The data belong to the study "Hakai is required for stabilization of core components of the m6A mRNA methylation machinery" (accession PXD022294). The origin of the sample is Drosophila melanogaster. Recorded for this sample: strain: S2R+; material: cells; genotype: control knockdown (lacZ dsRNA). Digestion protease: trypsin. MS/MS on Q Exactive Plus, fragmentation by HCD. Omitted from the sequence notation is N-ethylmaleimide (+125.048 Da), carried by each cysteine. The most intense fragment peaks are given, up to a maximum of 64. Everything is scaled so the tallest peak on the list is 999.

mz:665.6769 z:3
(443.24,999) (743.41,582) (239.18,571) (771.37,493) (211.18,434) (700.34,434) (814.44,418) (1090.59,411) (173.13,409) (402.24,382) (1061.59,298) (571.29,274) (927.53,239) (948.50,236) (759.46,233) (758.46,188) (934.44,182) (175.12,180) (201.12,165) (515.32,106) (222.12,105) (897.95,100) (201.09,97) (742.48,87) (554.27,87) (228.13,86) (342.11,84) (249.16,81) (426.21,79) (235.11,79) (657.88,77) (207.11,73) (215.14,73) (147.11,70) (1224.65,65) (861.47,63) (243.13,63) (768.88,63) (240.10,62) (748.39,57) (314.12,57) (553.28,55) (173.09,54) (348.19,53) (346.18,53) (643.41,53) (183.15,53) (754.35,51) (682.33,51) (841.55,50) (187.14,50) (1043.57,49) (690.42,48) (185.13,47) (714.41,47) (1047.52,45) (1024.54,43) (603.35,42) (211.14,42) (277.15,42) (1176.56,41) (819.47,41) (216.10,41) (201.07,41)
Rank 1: SLFTKLEELYAEQPGNR, probability 99%
PTMs: none
Formula: C89H139N23O29
Calculated mass: 1994.0109 Da
Precursor error: -1.0 ppm
Protein: Proteasome-associated protein ECM29 homolog (CG8858, Q9V677)
Precursor neutral mass: 1994.009 Da
Fragment matches:
(443.24,999) [y4] (743.41,582) [?] (239.18,571) [?] (771.37,493) [y7] (211.18,434) [?] (700.34,434) [y6] (814.44,418) [?] (1090.59,411) [?] (173.13,409) [a2] (402.24,382) [?] (1061.59,298) [b9] (571.29,274) [y5] (927.53,239) [?] (948.50,236) [b8] (759.46,233) [?] (758.46,188) [?] (934.44,182) [y8] (175.12,180) [y1] (201.12,165) [b2] (515.32,106) [?] (222.12,105) [y4²⁺] (897.95,100) [y15²⁺] (201.09,97) [internal AE] (742.48,87) [?] (554.27,87) [y5-NH3] (228.13,86) [?] (342.11,84) [?] (249.16,81) [?] (426.21,79) [y4-NH3] (235.11,79) [internal YA] (657.88,77) [?] (207.11,73) [internal YA-CO] (215.14,73) [internal LE-CO] (147.11,70) [?] (1224.65,65) [b10] (861.47,63) [?] (243.13,63) [internal LE] (768.88,63) [?] (240.10,62) [?] (748.39,57) [?] (314.12,57) [?] (553.28,55) [?] (173.09,54) [internal AE-CO] (348.19,53) [b3] (346.18,53) [y3] (643.41,53) [?] (183.15,53) [?] (754.35,51) [y7-NH3] (682.33,51) [y6-H2O] (841.55,50) [?] (187.14,50) [?] (1043.57,49) [b9-H2O] (690.42,48) [b6] (185.13,47) [?] (714.41,47) [?] (1047.52,45) [y9] (1024.54,43) [?] (603.35,42) [?] (211.14,42) [?] (277.15,42) [?] (1176.56,41) [y10] (819.47,41) [b7] (216.10,41) [?] (201.07,41) [?]